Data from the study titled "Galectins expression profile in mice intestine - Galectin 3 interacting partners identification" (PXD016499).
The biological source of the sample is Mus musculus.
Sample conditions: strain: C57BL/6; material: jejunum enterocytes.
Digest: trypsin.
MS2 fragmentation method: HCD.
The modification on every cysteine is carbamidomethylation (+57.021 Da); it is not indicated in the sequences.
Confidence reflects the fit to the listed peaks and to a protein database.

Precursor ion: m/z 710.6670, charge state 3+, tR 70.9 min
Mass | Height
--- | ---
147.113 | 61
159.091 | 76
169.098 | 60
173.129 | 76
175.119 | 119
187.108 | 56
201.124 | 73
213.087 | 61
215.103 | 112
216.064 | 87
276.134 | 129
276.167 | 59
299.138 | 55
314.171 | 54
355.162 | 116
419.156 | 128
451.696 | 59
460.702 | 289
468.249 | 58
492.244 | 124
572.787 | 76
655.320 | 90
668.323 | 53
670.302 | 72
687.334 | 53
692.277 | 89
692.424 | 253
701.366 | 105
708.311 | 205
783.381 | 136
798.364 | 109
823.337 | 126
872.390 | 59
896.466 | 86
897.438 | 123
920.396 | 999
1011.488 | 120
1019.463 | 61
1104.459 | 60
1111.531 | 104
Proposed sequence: VDVPAADLSDQVPDTDSETR
Conf.: firm, 99%
Modified residues: none
Monoisotopic mass: 2128.9760 Da
Bonds covered: 10 of 19
Order not shown by the fragments: V1-D2, P4-D7, L8-Q11, T15-D16, S17-E18
Peaks accounted for:
mz,ion
920.40,y8
460.70,y8 2+
708.31,y6
823.34,y7
492.24,y4
175.12,y1
355.16,int. PAAD
215.10,b2
1111.53,b11
173.13,int. LS-CO
201.12,int. LS
213.09,int. PD
1019.46,y9
169.10,int. PA
276.17,y2
451.70,y8-H2O 2+
468.25,int. PAADL
187.11,a2
314.17,b3
668.32,b7